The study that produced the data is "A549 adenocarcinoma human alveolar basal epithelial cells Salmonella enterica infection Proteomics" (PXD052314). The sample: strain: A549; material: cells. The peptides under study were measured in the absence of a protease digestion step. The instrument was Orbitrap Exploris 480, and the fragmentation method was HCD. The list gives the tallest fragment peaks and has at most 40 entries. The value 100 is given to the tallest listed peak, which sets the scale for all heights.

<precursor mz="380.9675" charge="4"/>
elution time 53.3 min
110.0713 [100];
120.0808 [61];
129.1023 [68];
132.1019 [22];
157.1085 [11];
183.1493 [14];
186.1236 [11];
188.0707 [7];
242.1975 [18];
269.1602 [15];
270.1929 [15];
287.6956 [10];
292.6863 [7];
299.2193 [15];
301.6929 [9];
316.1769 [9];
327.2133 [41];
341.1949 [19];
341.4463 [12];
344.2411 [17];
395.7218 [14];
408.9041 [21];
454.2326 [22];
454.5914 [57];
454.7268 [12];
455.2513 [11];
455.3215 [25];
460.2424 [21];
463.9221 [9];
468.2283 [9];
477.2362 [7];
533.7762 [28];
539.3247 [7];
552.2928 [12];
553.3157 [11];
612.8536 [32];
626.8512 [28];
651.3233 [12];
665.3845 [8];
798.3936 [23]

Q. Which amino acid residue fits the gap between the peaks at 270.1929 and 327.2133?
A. The spacing of 57.0204 matches glycine (G), whose residue mass is 57.0215.

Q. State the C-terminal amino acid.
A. Leucine or isoleucine (L/I).

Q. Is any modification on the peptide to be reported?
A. No.

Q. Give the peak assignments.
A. 132.1019 (y1), 269.1602 (y2), 395.7218 (y6²⁺), 460.2424 (y7²⁺), 533.7762 (y8²⁺), 270.1929 (b2), 327.2133 (b3), 301.6929 (b5²⁺), 553.3157 (b9²⁺), 626.8512 (b10²⁺), 463.9221 (b11³⁺), 292.6863 (b5-H2O²⁺), 242.1975 (a2), 299.2193 (a3), 186.1236 (GK internal), 110.0713 (immonium H), 120.0808 (immonium F)

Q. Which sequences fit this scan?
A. RIGKFEARFFHL
Posterior probability: 99%
Other candidates: none close

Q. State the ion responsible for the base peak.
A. The signal at m/z 110.0713 corresponds to immonium H, namely the immonium ion of histidine.